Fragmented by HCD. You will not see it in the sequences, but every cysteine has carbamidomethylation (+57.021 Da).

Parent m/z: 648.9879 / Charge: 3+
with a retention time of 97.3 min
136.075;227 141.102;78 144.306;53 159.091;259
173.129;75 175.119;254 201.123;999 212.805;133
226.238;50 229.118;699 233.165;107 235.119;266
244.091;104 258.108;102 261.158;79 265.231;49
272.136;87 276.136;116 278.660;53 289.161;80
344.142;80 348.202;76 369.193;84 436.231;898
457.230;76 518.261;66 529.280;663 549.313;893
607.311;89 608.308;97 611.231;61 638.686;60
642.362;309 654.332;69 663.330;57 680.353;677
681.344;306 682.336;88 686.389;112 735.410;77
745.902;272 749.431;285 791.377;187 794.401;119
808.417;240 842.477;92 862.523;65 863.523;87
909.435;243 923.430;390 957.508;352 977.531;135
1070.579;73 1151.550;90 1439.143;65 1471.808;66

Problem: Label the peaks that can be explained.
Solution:
| m/z | ion |
|---|---|
| 136.075 | imm(Y) |
| 175.119 | y(1) |
| 201.123 | internal LD-CO |
| 229.118 | internal LD |
| 233.165 | a(2) |
| 244.091 | internal DQ |
| 258.108 | internal QE |
| 261.158 | b(2) |
| 272.136 | y(2)-NH3 |
| 276.136 | internal FQ |
| 289.161 | y(2) |
| 344.142 | internal DID |
| 436.231 | y(3) |
| 457.230 | internal LDID |
| 518.261 | b(4) |
| 549.313 | y(4) |
| 663.330 | y(5)-NH3 |
| 680.353 | y(5) |
| 791.377 | y(6)-NH3 |
| 794.401 | b(6) |
| 808.417 | y(6) |
| 909.435 | b(7) |
| 923.430 | y(7) |
| 1151.550 | y(9) |

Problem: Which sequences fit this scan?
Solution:
#1 LFQEYLDIDQMIFNR | very strong